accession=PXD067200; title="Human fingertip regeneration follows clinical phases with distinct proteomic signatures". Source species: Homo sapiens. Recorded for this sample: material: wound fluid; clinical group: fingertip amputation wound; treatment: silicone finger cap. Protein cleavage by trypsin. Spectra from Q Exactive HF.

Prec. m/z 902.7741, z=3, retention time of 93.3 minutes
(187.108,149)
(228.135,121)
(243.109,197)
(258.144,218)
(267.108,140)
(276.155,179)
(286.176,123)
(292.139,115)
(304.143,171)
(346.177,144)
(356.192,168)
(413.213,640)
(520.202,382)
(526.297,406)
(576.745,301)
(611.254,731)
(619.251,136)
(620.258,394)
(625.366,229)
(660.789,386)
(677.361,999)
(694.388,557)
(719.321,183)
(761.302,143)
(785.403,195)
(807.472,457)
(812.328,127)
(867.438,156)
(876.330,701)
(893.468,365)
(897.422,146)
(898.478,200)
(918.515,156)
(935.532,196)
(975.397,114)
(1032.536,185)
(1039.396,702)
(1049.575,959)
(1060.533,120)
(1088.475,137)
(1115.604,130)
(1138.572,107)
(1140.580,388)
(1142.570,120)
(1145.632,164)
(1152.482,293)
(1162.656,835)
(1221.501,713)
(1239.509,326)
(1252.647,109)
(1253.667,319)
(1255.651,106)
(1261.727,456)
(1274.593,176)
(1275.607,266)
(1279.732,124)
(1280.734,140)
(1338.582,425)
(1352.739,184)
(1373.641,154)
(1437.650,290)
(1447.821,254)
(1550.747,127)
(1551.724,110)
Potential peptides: not identified